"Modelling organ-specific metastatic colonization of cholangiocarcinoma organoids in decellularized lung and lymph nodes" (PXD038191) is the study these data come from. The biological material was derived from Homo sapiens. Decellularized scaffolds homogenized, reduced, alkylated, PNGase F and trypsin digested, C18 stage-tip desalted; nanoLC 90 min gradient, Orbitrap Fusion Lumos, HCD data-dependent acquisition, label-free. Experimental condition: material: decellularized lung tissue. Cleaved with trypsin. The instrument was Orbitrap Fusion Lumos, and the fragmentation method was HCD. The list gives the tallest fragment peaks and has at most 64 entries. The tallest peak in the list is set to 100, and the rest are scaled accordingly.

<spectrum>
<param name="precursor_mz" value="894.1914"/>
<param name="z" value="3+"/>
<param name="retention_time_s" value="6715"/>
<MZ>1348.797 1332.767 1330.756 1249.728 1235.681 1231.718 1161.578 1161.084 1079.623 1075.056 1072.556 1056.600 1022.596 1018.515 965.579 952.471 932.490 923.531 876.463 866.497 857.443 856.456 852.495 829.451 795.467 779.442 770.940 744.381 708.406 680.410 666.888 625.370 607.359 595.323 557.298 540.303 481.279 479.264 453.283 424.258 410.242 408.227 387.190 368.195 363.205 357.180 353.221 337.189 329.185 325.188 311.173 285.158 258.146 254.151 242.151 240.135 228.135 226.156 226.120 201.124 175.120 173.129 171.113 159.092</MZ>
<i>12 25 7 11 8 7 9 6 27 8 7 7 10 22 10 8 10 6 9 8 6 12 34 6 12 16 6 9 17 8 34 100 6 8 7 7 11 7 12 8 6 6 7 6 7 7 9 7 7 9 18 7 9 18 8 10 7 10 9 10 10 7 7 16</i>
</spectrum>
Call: LVGAAGLGGLGVGGLGVPGVGGLGGIPPAAAAK, probability 0.90
Modified residues: none | Molecular formula: C121H206N34O34 | Monoisotopic mass: 2679.5436 Da | Matched intensity: 56% | Bonds covered: 8 of 32 | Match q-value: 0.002 | From protein: Elastin (ELN, P15502) | Location: 703-735 | Precursor neutral mass: 2679.552 Da | Termini: one end was not made by the enzyme
Ions assigned:
171.113	internal GL
201.124	y2-NH3
228.135	internal VGA
240.135	internal PAA
242.151	internal AGL
254.151	internal GVP
285.158	internal GLGG
311.173	internal GVPG
325.188	internal GGIP
337.189	internal PPAA
353.221	internal VPGV
368.195	internal PGVGG
408.227	internal PPAAA
479.264	internal PPAAAA
481.279	internal PGVGGL
625.370	y7
666.888	y16²⁺
795.467	y9
852.495	y10
965.579	b12
1022.596	b13
1079.623	b14
1231.718	b16-H2O
1249.728	b16
1332.767	y16
1348.797	b17